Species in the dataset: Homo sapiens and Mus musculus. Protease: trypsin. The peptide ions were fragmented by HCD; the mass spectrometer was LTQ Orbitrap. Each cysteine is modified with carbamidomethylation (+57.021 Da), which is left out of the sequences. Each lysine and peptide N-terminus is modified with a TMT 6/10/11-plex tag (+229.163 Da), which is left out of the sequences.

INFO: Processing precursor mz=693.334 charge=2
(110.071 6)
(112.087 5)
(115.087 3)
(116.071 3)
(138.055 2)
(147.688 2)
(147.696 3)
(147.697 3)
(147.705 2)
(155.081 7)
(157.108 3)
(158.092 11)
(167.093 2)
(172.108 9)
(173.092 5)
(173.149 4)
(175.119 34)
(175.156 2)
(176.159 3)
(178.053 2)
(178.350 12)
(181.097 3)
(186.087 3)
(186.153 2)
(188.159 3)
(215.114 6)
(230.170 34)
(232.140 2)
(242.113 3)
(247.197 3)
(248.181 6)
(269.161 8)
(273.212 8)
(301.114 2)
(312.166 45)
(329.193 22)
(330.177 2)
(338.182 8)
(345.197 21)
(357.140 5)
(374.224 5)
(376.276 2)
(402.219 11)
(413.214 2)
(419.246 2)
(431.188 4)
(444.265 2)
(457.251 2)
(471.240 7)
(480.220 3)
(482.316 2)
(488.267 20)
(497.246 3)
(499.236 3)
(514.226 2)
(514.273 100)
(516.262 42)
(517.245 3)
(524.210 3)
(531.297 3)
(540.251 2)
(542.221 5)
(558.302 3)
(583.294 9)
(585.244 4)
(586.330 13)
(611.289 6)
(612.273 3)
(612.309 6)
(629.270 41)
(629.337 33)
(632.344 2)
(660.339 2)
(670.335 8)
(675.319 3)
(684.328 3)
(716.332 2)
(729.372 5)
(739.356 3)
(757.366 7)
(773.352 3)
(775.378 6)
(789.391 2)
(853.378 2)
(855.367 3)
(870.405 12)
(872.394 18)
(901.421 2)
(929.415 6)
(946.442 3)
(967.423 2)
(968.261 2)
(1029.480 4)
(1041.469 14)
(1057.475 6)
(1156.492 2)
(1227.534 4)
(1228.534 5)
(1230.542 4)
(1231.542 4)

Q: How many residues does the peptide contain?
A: 12 residues.

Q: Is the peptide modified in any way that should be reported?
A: No modifications to list.

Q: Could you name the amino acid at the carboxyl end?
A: It is arginine (R).

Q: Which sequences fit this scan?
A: DGNPGSDGQPGR
P(correct): 99%

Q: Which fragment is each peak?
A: 514.273 (y5+); 312.166 (y3-NH3+); 516.262 (b3+); 175.119 (y1+); 230.170 (intact tag); 329.193 (y3+); 345.197 (b1+); 488.267 (a3+); 872.394 (b7+); 1041.469 (y11+); 870.405 (y9+); 402.219 (b2+); 158.092 (y1-NH3+); 670.335 (b5+); 155.081 (PG internal); 757.366 (b6+); 1057.475 (b9+); 611.289 (y6-H2O+); 215.114 (y2-NH3+); 929.415 (b8+); 112.087 (immonium R-NH3); 374.224 (a2+); 729.372 (a6+); 357.140 (PGSD internal); 542.221 (PGSDGQ internal); 1029.480 (a9+); 773.352 (y8+); 497.246 (y5-NH3+); 684.328 (precursor-H2O++); 186.087 (GQ internal); 242.113 (PGS internal); 499.236 (b3-NH3+); 612.273 (y6-NH3+); 739.356 (b6-H2O+); 157.108 (y1-H2O+); 855.367 (b7-NH3+); 853.378 (y9-NH3+); 901.421 (a8+); 967.423 (y10-NH3+); 301.114 (DGQ internal); 232.140 (y2+); 716.332 (y7+); 457.251 (y4+)

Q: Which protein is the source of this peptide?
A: Collagen alpha-1(III) chain (Col3a1, P08121, Mus musculus), residues 1012 to 1023.